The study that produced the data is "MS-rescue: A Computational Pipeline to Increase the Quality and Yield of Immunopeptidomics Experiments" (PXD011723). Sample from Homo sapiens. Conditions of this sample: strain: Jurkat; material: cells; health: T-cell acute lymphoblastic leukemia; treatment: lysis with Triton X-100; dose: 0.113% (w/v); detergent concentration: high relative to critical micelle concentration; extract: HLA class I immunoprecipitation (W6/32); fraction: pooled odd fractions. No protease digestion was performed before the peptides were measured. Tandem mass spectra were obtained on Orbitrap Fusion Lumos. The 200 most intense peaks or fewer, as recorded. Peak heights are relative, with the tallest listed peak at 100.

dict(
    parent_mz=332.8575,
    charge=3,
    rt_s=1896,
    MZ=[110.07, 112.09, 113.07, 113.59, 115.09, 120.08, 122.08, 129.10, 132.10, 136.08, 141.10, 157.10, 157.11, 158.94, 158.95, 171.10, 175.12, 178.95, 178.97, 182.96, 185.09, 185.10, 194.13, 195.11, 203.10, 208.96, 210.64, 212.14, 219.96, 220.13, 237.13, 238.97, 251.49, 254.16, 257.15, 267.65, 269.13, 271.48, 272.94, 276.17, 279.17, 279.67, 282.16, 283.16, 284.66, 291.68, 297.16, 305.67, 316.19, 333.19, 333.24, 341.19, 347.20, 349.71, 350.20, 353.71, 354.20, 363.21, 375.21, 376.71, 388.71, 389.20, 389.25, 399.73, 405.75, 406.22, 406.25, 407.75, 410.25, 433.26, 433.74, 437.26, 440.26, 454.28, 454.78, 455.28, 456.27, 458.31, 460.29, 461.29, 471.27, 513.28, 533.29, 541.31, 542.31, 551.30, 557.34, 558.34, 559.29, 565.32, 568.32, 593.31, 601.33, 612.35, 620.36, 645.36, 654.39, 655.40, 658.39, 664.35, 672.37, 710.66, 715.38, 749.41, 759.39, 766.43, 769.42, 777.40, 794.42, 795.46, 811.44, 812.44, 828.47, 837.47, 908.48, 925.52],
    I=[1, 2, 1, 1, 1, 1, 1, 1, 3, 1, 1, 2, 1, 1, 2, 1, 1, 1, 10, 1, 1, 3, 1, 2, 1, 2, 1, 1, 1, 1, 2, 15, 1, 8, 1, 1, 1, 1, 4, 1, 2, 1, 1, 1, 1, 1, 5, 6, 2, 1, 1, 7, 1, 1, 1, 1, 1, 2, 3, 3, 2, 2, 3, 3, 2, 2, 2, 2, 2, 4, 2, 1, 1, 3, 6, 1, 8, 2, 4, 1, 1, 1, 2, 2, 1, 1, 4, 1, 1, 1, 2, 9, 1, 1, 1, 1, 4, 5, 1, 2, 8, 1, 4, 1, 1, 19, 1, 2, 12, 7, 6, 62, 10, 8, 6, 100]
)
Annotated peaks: 132.10 [y1]; 316.19 [y3]; 601.33 [y5]; 672.37 [y6]; 769.42 [y7]; 925.52 [y8]; 341.19 [b6^2]; 664.35 [b6-NH3]; 112.09 [Imm-R-NH3]
Top hit: ARPAREPSL, 0.99
Mods: none
Molecular formula: C42H73N15O13
Calculated monoisotopic mass: 995.5512 Da
Precursor error: -0.6 ppm
Share of listed intensity explained: 28%
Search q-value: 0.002